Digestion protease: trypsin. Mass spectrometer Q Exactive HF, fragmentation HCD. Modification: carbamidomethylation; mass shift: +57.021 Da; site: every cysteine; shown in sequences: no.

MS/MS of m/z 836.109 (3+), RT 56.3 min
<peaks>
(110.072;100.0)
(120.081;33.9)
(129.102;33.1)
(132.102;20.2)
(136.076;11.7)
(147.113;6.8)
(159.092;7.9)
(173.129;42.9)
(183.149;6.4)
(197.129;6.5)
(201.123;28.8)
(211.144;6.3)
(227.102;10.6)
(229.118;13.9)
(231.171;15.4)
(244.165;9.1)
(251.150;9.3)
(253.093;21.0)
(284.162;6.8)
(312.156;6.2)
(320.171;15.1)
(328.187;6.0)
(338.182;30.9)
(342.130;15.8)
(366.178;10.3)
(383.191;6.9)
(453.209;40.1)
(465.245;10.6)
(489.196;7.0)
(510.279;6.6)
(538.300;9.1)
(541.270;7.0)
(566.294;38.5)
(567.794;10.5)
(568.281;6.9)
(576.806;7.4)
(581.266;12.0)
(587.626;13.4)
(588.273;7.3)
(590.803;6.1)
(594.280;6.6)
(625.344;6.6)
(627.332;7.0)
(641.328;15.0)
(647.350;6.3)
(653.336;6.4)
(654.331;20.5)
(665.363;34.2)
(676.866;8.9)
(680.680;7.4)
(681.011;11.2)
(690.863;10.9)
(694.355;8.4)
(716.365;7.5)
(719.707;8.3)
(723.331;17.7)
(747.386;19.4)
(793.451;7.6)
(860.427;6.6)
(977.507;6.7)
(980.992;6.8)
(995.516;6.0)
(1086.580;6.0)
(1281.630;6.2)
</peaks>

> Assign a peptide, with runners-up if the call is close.
SLHDIVKPEDFVLNSEHLTTVL [near certain, 99%]

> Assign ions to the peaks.
132.102: y1
231.171: y2
201.123: b2
338.182: b3
453.209: b4
566.294: b5
665.363: b6
793.451: b7
510.279: b9^2
567.794: b10^2
641.328: b11^2
690.863: b12^2
980.992: b17^2
995.516: y9-H2O
320.171: b3-H2O
647.350: b6-H2O
173.129: a2
538.300: a5
227.102: int. PE
229.118: int. DI
251.150: int. LH
253.093: int. HD
328.187: int. DIV
342.130: int. PED
366.178: int. LHD
465.245: int. HDIV
489.196: int. PEDF
110.072: imm. H
120.081: imm. F

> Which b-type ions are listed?
b2, b3, b4, b5, b6, b7, b9, b10, b11, b12 and b17.